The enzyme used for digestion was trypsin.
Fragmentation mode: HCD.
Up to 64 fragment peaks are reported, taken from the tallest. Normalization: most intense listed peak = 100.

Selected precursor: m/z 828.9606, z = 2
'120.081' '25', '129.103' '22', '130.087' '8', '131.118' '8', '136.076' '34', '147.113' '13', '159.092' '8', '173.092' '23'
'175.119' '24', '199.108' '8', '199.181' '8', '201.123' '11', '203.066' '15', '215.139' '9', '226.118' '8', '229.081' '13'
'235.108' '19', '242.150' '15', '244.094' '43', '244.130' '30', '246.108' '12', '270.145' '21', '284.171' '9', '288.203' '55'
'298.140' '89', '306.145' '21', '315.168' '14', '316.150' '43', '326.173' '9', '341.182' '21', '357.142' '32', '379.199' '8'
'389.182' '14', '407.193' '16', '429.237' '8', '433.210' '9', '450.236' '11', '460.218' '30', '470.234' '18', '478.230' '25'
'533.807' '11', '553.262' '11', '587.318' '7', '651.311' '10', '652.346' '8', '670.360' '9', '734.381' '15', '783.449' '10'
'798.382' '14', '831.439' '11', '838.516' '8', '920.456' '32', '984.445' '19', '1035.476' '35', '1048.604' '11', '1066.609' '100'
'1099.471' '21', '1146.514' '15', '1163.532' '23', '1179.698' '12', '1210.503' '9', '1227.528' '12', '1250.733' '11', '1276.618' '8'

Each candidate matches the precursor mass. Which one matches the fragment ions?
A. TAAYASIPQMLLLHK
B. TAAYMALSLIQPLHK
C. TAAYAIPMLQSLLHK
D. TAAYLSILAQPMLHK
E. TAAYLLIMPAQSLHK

Final answer: C, TAAYAIPMLQSLLHK. Count the b and y ions that match: 8 for A, 6 for B, 11 for C, 6 for D and 6 for E.

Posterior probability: 99%
Marked peaks: y9 1066.61, imm(Y) 136.08, b3 244.13, b5-H2O 460.22, b5 478.23, b2 173.09, y1-H2O 129.10, internal AAY 306.15, b4 407.19, b4-H2O 389.18, y1 147.11, y10 1179.70, a5 450.24, y9-H2O 1048.60, y11 1250.73, y9++ 533.81, b7-H2O 670.36, y2 284.17, y1-NH3 130.09, b3-H2O 226.12, a4 379.20, y7 838.52